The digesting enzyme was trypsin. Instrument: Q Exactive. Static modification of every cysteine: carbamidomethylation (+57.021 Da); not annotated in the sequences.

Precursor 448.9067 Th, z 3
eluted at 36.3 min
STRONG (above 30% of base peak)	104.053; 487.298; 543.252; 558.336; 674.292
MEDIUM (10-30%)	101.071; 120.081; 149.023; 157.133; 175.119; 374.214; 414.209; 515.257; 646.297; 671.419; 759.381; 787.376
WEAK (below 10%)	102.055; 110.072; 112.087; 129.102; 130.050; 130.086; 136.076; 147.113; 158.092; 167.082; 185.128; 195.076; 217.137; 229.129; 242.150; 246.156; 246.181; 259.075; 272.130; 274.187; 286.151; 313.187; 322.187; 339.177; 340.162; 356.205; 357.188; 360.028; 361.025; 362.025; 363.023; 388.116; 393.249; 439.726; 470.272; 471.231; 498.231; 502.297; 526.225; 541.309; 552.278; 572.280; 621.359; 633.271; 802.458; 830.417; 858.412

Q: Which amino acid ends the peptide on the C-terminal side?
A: Residue: arginine (R).

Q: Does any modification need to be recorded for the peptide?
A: Negative.

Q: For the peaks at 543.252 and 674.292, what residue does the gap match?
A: The two peaks differ by 131.040; this matches methionine (M), residue mass 131.040.

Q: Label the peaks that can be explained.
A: immonium Q = 101.07; immonium E = 102.06; immonium M = 104.05; immonium R-NH3 = 112.09; int. IA-CO = 157.13; y1-NH3 = 158.09; y1 = 175.12; int. IA = 185.13; y2-NH3 = 229.13; int. LQ = 242.15; y2 = 246.16; b4^2 = 272.13; b2 = 286.15; int. ALQ = 313.19; y3-H2O = 356.21; y3-NH3 = 357.19; y3 = 374.21; b3 = 414.21; y4-NH3 = 470.27; y4 = 487.30; a4 = 515.26; b4-NH3 = 526.23; y5-NH3 = 541.31; b4 = 543.25; y5 = 558.34; a5 = 646.30; y6 = 671.42; b5 = 674.29; a6 = 759.38; b6 = 787.38; y7 = 802.46; a7 = 830.42; b7 = 858.41

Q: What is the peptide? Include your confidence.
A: REQEMIALQAR, 99%

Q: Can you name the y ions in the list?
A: y1, y2, y3, y4, y5, y6 and y7.